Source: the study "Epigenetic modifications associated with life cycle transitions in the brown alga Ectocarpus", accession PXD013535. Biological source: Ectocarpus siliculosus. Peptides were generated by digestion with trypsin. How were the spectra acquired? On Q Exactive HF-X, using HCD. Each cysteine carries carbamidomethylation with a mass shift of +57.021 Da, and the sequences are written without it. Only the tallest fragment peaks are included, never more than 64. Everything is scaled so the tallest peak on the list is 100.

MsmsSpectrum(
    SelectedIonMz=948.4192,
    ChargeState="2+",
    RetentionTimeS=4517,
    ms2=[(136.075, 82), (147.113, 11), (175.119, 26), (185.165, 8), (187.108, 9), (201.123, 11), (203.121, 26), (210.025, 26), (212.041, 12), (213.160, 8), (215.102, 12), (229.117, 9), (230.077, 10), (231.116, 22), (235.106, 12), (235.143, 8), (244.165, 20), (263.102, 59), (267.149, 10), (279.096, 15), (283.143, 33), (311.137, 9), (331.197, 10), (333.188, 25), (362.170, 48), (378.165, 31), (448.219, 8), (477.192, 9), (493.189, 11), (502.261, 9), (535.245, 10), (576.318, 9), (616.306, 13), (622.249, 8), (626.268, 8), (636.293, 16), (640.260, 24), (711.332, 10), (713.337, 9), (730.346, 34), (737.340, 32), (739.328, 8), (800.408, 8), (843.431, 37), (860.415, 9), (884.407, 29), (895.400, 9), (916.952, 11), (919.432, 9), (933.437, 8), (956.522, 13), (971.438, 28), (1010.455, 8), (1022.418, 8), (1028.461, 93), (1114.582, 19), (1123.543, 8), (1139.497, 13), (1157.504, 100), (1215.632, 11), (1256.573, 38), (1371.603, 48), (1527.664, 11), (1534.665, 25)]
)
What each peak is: 136.08: Imm-Y | 175.12: y1 | 187.11: DV-CO internal | 201.12: VE-CO internal | 215.10: DV internal | 229.12: VE internal | 235.11: a2 | 263.10: b2 | 279.10: YD internal | 333.19: y3 | 362.17: b3 | 378.17: DVY internal | 448.22: y4 | 493.19: DVYD internal | 535.25: y5 | 622.25: b5-H2O | 636.29: y6 | 640.26: b5 | 711.33: a6 | 737.34: y7 | 739.33: b6 | 884.41: y8 | 971.44: y9 | 1010.46: y10-H2O | 1028.46: y10 | 1139.50: y11-H2O | 1157.50: y11 | 1256.57: y12 | 1371.60: y13 | 1534.67: y14
Candidate sequences:
#1 FDVYDVEGSFTTSDASR, 99%
Formula: C82H118N20O32
Mass error: +0.9 ppm
Explained intensity: 64%
Bond coverage: 14 of 16
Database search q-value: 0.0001
Protein's organism: Ectocarpus siliculosus